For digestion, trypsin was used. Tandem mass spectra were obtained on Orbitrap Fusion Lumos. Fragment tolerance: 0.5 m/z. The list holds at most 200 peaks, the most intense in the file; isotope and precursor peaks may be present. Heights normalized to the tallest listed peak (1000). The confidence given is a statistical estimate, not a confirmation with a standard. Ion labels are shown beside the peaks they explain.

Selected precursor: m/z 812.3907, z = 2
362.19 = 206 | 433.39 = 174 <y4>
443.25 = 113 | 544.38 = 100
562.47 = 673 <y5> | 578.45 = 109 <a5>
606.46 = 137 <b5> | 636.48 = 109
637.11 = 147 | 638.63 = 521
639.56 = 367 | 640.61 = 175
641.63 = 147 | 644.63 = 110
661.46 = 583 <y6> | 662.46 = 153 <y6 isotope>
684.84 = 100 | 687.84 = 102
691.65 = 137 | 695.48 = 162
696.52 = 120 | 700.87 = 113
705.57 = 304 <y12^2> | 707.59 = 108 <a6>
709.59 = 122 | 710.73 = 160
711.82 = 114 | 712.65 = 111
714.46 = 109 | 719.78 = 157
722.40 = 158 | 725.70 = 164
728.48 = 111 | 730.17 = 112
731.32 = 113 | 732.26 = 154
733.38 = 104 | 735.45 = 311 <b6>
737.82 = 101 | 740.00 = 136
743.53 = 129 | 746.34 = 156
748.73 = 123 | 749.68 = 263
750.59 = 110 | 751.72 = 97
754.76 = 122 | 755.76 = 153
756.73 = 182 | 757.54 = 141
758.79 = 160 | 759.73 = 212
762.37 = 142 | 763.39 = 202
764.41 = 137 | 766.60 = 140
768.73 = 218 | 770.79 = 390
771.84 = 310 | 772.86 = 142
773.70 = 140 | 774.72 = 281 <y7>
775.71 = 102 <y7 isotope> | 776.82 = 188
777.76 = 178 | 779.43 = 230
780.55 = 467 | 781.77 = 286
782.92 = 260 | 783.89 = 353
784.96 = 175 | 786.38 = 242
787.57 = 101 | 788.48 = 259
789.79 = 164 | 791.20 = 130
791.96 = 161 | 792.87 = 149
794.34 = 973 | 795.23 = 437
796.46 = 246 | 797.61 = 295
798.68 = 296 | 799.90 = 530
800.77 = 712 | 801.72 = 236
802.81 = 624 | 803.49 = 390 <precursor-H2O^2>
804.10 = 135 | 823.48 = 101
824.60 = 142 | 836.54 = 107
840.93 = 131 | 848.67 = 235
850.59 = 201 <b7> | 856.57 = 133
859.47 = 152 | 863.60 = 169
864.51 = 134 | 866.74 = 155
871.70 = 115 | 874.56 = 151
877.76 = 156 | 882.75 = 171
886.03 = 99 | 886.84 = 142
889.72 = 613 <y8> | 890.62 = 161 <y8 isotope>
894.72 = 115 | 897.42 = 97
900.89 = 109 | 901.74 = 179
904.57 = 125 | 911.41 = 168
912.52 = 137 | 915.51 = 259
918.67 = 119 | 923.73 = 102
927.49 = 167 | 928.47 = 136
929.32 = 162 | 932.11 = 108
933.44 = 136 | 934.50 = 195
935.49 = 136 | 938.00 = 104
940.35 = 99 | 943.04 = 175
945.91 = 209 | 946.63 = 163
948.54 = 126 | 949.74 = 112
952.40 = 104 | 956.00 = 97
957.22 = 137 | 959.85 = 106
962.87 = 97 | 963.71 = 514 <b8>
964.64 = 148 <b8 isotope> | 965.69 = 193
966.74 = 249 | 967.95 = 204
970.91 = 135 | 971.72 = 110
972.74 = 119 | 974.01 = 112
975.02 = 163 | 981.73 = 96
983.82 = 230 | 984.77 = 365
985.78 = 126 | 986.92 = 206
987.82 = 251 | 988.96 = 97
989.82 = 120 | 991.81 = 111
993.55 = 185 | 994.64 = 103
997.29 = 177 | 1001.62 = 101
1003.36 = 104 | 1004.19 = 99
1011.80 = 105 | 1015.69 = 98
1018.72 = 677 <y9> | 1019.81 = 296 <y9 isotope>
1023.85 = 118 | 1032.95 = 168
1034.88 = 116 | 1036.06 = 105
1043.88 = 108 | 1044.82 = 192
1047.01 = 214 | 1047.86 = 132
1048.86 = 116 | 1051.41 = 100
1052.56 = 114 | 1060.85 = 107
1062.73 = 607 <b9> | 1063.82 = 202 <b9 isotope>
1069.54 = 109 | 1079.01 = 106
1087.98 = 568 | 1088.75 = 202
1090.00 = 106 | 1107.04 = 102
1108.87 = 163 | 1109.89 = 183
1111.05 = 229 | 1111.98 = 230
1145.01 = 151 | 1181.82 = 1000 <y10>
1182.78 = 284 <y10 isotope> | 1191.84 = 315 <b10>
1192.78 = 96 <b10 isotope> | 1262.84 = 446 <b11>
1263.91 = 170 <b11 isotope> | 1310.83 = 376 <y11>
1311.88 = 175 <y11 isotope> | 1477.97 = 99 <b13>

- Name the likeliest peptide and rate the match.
  VDVEYEDIVEASQK 0.99